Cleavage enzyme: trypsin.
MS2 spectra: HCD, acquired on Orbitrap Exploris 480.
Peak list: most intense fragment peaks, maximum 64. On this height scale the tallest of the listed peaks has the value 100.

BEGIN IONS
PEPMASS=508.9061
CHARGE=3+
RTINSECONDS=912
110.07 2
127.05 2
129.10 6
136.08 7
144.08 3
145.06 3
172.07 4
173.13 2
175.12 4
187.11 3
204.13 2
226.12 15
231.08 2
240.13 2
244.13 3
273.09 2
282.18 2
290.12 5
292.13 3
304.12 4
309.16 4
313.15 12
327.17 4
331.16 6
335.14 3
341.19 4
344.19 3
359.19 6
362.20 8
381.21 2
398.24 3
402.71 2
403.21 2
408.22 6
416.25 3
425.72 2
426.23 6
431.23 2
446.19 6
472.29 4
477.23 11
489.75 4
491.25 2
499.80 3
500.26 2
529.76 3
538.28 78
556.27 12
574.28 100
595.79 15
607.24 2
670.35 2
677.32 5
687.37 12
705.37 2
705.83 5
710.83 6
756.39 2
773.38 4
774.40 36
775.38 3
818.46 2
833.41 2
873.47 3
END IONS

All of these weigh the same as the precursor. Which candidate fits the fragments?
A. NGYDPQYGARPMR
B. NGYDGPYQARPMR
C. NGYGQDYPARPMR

A, which is NGYDPQYGARPMR. b and y ions matched in the spectrum: 12 for A, 8 for B and 7 for C.

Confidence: 99%
Labelled peaks: 136.08 (immonium Y); 144.08 (a2); 172.07 (b2); 175.12 (y1); 292.13 (int. YGA); 335.14 (b3); 344.19 (y6++); 403.21 (y3); 425.72 (y7++); 489.75 (y8++); 529.76 (y9-NH3++); 538.28 (y9++); 595.79 (y10++); 670.35 (y6-NH3); 677.32 (y11++); 687.37 (y6); 705.83 (y12++); 833.41 (y7-NH3)